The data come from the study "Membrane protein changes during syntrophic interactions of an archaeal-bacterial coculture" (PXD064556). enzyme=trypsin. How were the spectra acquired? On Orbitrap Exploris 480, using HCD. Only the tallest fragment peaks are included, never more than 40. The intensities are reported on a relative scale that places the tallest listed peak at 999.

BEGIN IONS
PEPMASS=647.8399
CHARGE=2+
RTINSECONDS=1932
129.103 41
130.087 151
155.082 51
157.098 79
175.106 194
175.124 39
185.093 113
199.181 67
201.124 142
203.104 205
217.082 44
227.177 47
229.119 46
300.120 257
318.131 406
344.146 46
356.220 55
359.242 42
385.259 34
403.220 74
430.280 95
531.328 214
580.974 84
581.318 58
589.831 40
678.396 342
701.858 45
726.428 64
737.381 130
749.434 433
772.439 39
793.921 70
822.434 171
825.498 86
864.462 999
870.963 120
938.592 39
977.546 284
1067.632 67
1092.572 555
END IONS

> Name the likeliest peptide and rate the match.
TTDIDAFTAAIR [very high, 99%]

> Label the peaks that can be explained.
359.242	y3 +AIR
430.280	y4 +A
531.328	y5 +T
678.396	y6 +F
749.434	y7 +A
864.462	y8 +D
977.546	y9 +I
1092.572	y10 +D
203.104	b2 +TT
318.131	b3 +D
185.093	b2-H2O
300.120	b3-H2O
175.106	a2
201.124	int DI-CO
217.082	int TD
229.119	int DI
344.146	int DID

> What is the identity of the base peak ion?
The peak at m/z 864.462 is the ion y8, which here means the last 8 residues (DAFTAAIR), charge 1+.

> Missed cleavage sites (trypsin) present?
None present.